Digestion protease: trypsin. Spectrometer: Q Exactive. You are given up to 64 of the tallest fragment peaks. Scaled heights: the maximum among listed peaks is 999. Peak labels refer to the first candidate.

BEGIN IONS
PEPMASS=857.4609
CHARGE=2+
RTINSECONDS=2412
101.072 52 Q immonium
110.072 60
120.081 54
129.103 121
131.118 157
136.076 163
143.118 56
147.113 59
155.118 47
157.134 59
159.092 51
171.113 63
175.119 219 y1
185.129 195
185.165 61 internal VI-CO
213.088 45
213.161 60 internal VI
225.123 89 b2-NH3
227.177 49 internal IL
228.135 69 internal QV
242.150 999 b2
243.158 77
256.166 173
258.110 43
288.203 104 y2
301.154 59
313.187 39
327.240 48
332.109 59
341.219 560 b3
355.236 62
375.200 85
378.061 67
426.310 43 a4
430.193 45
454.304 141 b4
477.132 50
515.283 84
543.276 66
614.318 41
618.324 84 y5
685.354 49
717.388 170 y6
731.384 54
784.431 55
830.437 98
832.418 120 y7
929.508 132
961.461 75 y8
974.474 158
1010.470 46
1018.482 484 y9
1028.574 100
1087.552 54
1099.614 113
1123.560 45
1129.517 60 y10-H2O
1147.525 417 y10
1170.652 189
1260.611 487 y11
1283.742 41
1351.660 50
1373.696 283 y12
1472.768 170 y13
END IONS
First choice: LQVILEGEDVSNEIR, probability 0.90
PTMs: none
Elemental formula: C73H124N20O27
Intensity explained: 59%
Precursor neutral mass: 1712.907 Da
Likely co-fragmented peptide: KGDEIAAVVLQVDAER [z=2] - 301.154 b3 | 375.200 y3 | 430.193 b4 | 543.276 b5 | 614.318 b6 | 685.354 b7 | 830.437 y7 | 929.508 y8 | 1028.574 y9 | 1099.614 y10 | 1170.652 y11 | 1283.742 y12